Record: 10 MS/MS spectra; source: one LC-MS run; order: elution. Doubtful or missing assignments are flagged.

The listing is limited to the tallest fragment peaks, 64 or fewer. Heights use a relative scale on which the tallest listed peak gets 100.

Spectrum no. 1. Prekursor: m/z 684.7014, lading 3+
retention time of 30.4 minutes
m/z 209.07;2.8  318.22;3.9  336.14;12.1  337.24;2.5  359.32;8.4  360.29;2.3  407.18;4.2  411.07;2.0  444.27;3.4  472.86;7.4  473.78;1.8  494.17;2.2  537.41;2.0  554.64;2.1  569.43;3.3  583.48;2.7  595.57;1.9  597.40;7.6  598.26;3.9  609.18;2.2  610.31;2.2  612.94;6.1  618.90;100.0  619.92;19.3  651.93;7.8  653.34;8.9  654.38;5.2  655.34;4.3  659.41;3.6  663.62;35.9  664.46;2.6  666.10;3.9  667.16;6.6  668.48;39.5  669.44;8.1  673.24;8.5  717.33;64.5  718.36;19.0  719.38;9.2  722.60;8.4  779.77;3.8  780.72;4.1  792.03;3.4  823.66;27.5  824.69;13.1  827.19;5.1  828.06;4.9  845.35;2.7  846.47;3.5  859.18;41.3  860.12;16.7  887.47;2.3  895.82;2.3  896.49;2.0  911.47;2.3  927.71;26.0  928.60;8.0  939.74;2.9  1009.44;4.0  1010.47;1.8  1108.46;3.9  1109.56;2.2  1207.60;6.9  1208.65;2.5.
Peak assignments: 717.33 = y6, 359.32 = y6 2+, 845.35 = y7, 722.60 = y12 2+, 779.77 = y13 2+, 823.66 = y14 2+, 859.18 = y15 2+, 927.71 = y16 2+, 618.90 = y16 3+, 336.14 = b3, 407.18 = b4, 494.17 = b5, 609.18 = b6, 1108.46 = b10, 1207.60 = b11, 668.48 = b12 2+, 939.74 = b17 2+, 318.22 = b3-H2O, 718.36 = y6 iso1, 1109.56 = b10 iso1, 1208.65 = b11 iso1
Candidate: VVHASDK(ac)TVEVKPGM(ox)K(ac)AR [60%] or VVHASDKTVEVK(ac)PGM(ox)K(ac)AR [10%]

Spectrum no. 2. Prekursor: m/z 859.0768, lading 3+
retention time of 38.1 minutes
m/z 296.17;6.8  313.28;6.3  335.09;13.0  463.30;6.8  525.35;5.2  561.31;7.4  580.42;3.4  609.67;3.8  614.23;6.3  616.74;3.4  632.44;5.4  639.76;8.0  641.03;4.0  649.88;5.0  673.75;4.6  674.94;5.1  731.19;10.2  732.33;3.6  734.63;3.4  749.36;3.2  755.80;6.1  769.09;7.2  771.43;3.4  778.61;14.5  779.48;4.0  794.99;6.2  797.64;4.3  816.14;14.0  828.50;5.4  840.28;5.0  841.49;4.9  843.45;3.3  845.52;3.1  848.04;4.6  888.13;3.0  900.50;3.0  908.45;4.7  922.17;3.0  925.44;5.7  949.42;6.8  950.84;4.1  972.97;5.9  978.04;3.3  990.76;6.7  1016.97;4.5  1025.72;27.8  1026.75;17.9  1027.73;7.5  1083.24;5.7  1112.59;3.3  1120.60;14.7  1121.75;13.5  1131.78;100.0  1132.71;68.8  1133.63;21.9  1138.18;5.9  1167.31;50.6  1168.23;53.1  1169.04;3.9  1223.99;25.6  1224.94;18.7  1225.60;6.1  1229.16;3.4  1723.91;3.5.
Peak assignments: 335.09 = y2, 561.31 = y4, 632.44 = y5, 925.44 = y7, 463.30 = y7 2+, 673.75 = y10 2+, 1025.72 = y16 2+, 1083.24 = y17 2+, 1131.78 = y18 2+, 1167.31 = y19 2+, 778.61 = y19 3+, 1223.99 = y20 2+, 816.14 = y20 3+, 313.28 = b3, 525.35 = b5, 1120.60 = b19 2+, 614.23 = y5-H2O, 771.43 = y6-NH3, 296.17 = b3-NH3, 845.52 = a8
Candidate: KLAPDAYNNQIEYEHRAPEC(cam)R isolated at M+1 [85%]
Theoretical neutral mass: 2573.2081 Da | Bond coverage: 10 of 20 | Organism: Homo sapiens

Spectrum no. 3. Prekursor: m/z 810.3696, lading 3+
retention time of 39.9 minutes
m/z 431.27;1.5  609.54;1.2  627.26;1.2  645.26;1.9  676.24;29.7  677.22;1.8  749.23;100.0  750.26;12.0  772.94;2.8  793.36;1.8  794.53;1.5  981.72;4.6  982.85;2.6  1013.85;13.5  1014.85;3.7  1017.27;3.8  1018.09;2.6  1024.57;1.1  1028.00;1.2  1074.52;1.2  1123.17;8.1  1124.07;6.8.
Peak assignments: 981.72 = y15 2+, 1017.27 = y16 2+, 1123.17 = y18 2+, 749.23 = y18 3+, 772.94 = y19 3+
Candidate: LAPDAYN(-nh3)NQIEYEHRAPEC(cam)R [15%] or LAPDAYNN(-nh3)QIEYEHRAPEC(cam)R [15%]

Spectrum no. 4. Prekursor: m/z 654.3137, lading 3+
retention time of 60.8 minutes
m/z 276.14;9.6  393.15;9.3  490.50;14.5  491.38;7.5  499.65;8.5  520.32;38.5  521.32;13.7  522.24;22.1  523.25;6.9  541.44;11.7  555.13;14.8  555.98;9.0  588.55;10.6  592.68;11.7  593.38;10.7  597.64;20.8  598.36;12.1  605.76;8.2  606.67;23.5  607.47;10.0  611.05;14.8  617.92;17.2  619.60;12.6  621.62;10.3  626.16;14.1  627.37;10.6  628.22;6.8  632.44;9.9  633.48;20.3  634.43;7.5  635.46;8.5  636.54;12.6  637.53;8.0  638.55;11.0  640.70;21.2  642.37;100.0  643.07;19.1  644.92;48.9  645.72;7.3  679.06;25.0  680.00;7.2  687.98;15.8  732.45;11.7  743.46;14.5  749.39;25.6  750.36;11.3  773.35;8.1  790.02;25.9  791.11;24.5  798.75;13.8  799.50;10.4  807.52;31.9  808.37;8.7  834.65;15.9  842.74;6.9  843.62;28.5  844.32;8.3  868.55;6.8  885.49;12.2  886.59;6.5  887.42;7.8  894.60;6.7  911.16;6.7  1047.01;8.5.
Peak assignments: 276.14 = y2, 749.39 = y6, 798.75 = y14 2+, 911.16 = b8, 499.65 = b9 2+, 606.67 = b11 2+, 843.62 = b15 2+, 732.45 = y6-NH3 or y13-H2O 2+, 750.36 = y6 iso1
Candidate: DLHNMQN(deam)GSTLVC(cam)TLTR [35%] or DLHNMQ(deam)NGSTLVC(cam)TLTR [5%]

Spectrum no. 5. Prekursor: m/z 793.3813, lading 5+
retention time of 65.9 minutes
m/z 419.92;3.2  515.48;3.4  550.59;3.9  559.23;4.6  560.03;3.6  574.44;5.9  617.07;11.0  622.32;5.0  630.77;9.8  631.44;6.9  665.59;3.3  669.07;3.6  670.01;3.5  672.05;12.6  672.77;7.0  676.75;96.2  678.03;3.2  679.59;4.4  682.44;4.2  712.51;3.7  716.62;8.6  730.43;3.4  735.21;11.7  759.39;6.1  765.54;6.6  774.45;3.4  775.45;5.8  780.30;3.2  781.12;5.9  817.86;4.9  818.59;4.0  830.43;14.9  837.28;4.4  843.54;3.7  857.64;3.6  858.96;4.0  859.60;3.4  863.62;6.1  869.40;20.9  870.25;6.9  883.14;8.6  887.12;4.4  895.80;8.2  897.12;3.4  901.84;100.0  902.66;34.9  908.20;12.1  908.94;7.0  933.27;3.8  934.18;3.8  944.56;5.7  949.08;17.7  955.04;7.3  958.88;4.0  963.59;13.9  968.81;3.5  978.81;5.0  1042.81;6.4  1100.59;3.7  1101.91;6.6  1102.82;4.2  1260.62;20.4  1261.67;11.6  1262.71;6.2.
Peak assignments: 869.40 = y22 3+, 901.84 = y23 3+, 730.43 = b7, 843.54 = b8, 1100.59 = b10, 1260.62 = b11, 630.77 = b11 2+, 1261.67 = b11 iso1
Candidate: LGYTTGHIWAC(cam)PPSEGDDYIFHC(cam)HPPDQKIPKPK isolated at M+1 [65%]

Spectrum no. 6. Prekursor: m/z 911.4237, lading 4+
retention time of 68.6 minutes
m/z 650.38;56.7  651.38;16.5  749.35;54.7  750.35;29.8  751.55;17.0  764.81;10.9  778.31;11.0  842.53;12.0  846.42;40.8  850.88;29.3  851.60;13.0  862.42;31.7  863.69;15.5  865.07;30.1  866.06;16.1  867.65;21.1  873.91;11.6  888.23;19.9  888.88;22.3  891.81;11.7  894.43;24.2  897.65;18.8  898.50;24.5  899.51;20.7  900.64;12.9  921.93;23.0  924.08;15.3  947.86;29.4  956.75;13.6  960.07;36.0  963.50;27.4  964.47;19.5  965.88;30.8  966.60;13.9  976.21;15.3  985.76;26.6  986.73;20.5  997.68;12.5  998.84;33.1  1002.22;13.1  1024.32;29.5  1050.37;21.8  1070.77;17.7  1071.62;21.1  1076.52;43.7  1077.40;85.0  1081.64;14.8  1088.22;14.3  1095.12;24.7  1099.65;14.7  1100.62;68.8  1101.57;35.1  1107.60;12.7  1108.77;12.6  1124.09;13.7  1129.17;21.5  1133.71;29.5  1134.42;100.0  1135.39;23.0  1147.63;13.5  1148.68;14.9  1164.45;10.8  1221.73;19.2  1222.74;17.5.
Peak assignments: 650.38 = y5, 749.35 = y6, 862.42 = y7, 963.50 = y8, 1107.60 = y10, 1221.73 = y11, 1076.52 = y27 3+, 842.53 = b15 2+, 956.75 = b17 2+, 1147.63 = b20 2+, 865.07 = b23 3+, 1164.45 = b11-H2O, 651.38 = y5 iso1, 750.35 = y6 iso1, 964.47 = y8 iso1, 1222.74 = y11 iso1
Candidate: SGVTAC(cam)LDFC(cam)AHAHRDLHNMQNGSTLVC(cam)TLTR [99%]
Theoretical neutral mass: 3641.6708 Da | Bond coverage: 11 of 31 | Organism: Homo sapiens

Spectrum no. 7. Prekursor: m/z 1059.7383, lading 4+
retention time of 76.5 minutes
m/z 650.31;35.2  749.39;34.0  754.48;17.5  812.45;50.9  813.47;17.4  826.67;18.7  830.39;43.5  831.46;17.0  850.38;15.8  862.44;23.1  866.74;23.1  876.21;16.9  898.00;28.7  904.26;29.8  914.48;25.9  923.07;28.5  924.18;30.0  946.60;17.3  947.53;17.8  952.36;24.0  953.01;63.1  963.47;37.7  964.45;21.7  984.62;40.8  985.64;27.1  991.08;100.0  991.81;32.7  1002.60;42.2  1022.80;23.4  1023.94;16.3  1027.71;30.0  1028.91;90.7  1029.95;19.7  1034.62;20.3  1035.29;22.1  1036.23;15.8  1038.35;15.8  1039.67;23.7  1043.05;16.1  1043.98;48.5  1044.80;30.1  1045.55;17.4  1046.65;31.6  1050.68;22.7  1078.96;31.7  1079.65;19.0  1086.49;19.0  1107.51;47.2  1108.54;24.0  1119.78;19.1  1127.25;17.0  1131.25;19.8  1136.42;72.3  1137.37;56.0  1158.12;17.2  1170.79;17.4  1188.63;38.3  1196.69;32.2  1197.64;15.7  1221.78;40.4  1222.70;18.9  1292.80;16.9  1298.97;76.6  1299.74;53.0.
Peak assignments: 650.31 = y5, 749.39 = y6, 862.44 = y7, 963.47 = y8, 1050.68 = y9, 1107.51 = y10, 1221.78 = y11, 1170.79 = y20 2+, 991.08 = y25 3+, 1078.96 = y27 3+, 830.39 = b8, 1002.60 = b10, 984.62 = b18 2+, 1131.25 = b20 2+, 1188.63 = b21 2+, 1043.98 = b27 3+ or b19-H2O 2+, 1136.42 = y29 3+ or b11-NH3, 831.46 = b8 iso1, 964.45 = y8 iso1, 1108.54 = y10 iso1, 1222.70 = y11 iso1
Candidate: EGRPFSGVTAC(triox)LDFC(cam)AHAHRDLHNM(ox)QNGSTLVC(cam)TLTR [65%]

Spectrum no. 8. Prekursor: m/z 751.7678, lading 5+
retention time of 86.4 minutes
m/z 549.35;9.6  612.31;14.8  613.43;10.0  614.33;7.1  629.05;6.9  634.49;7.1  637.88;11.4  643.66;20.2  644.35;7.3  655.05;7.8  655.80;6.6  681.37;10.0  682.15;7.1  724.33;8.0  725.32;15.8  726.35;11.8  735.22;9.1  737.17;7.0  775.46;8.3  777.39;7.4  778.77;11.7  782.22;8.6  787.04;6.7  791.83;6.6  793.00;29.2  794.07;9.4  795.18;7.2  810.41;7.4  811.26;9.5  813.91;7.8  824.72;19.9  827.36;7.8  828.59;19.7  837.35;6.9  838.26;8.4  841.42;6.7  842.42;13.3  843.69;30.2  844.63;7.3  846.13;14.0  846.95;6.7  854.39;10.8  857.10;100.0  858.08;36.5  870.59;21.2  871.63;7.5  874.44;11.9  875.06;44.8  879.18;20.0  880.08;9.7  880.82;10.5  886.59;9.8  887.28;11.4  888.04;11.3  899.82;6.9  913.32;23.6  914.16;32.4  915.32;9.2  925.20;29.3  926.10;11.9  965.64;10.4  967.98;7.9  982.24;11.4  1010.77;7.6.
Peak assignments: 857.10 = y16 2+, 982.24 = y18 2+, 843.69 = y23 3+, 965.64 = b16 2+
Candidate: C(cam)VEQ(-nh3)IIEKDEGPFYTHLGAGPNVAAIREIMEER [55%]

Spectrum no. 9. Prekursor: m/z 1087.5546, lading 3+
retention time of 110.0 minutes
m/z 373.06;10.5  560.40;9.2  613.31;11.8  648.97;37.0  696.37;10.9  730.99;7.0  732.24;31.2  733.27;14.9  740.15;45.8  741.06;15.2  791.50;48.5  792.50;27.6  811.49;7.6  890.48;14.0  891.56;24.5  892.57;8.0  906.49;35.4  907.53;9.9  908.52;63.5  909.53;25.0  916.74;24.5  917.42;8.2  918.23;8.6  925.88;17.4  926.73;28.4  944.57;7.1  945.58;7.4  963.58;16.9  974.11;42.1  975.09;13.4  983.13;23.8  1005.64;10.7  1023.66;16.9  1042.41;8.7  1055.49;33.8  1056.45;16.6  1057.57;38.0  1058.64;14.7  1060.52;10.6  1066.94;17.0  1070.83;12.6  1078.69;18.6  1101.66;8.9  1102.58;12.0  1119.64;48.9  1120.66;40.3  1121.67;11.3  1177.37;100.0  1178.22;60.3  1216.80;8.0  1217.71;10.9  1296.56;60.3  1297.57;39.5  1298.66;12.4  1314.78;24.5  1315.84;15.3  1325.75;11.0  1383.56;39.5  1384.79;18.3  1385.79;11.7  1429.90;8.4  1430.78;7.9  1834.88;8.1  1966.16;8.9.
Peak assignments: 811.49 = y7, 1296.56 = y11, 648.97 = y11 2+, 916.74 = y16 2+, 974.11 = y17 2+, 1023.66 = y18 2+, 1177.37 = y21 2+, 908.52 = b10, 1005.64 = b11, 1102.58 = b12, 1314.78 = b14, 1429.90 = b15, 926.73 = b19 2+, 983.13 = b20 2+, 1119.64 = y20-H2O 2+, 890.48 = b10-H2O, 891.56 = b10-NH3, 917.42 = b19-H2O 2+, 1216.80 = b24-H2O 2+, 892.57 = b10-NH3 iso1, 909.53 = b10 iso1, 1297.57 = y11 iso1, 1315.84 = b14 iso1, 1430.78 = b15 iso1
Candidate: LIAGPAANSLPPIVDPDPLIPC(cam)DLMDGRDAF [90%]
Theoretical neutral mass: 3259.6257 Da | Bond coverage: 9 of 30 | Organism: Homo sapiens

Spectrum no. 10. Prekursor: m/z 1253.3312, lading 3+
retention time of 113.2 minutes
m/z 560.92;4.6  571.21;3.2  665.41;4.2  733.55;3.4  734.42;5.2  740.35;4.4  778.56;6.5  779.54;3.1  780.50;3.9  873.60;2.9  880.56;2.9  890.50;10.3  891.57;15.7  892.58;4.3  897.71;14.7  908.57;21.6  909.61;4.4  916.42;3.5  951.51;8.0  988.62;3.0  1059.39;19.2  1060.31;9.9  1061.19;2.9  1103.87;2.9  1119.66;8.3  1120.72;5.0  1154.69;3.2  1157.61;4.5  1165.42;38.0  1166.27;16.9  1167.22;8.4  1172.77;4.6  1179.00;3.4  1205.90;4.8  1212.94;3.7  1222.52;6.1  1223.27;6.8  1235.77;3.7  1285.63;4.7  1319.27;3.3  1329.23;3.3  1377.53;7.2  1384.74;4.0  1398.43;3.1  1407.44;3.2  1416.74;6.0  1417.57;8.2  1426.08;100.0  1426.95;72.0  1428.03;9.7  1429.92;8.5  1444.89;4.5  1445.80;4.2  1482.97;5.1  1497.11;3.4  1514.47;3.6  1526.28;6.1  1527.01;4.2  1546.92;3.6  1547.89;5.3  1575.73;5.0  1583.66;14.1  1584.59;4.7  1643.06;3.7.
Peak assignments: 1119.66 = y10, 897.71 = y16 2+, 1059.39 = y19 2+, 1165.42 = y21 2+, 1377.53 = y25 2+, 1426.08 = y26 2+, 908.57 = b10, 1429.92 = b15, 1527.01 = b16, 1575.73 = y14-H2O, 890.50 = b10-H2O, 891.57 = b10-NH3, 1417.57 = b28-H2O 2+ or y26-NH3 2+, 892.58 = b10-NH3 iso1, 909.61 = b10 iso1, 1120.72 = y10 iso1
Candidate: LIAGPAANSLPPIVDPDPLIPCDLMDGRDAFLTLAR [90%]
Theoretical neutral mass: 3756.9583 Da | Bond coverage: 7 of 35 | Organism: Homo sapiens

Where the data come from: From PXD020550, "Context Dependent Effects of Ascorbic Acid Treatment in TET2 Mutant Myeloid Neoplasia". Species: Homo sapiens. The study examines how ascorbic acid restores TET2 dioxygenase activity in TET2-mutant myeloid neoplasia and how lysine acetylation of TET2 modulates this effect. These runs are LC-MS/MS analyses of TET2 protein, ectopically expressed in HEK293T cells and immunoprecipitated, to map lysine acetylation sites. The proteins underwent trypsin digestion. The fragmentation method was CID, and the measurements were made on LTQ Orbitrap Elite. Expect fragment mass errors of up to 0.5 m/z.